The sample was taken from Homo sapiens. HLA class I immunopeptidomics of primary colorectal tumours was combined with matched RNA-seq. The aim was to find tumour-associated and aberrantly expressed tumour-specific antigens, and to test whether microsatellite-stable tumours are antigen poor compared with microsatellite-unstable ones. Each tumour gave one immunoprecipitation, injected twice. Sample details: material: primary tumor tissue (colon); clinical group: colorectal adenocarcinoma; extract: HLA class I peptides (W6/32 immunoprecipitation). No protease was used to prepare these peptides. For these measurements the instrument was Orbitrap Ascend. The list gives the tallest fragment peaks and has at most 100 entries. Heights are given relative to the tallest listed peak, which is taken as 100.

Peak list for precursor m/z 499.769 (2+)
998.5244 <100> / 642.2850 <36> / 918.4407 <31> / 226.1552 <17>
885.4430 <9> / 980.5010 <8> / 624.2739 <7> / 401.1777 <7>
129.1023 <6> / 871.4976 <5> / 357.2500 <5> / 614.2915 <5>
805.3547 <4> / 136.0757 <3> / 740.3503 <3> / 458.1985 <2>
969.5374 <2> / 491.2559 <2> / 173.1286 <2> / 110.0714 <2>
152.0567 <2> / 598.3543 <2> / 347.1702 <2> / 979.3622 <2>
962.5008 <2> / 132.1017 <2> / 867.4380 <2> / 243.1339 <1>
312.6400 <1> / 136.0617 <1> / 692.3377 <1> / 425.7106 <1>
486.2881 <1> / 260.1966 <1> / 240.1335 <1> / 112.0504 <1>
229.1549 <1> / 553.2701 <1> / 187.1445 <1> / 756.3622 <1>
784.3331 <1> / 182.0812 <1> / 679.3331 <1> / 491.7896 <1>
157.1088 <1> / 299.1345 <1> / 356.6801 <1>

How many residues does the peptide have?
It contains 9 residues.

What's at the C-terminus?
That is leucine or isoleucine (L/I).

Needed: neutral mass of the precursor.
The m/z less the proton mass (1.00728), all multiplied by 2, is 997.523 Da.

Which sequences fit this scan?
REDGPSPKL [99%]

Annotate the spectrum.
998.5244 [parent+]; 642.2850 [b6+]; 624.2739 [b6-H2O+]; 401.1777 [b3+]; 357.2500 [y3+]; 614.2915 [a6+]; 458.1985 [b4+]; 491.2559 [parent-NH3++]; 598.3543 [y6+]; 132.1017 [y1+]; 867.4380 [b8+]; 312.6400 [b6-H2O++]; 425.7106 [b8-NH3++]; 260.1966 [y2+]

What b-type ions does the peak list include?
b3, b4, b6 and b8.

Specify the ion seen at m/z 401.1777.
It is b3+ at m/z 401.1777: the first 3 residues (RED), charge 1+.

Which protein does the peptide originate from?
Endosialin (CD248, Q9HCU0), residues 647 to 655.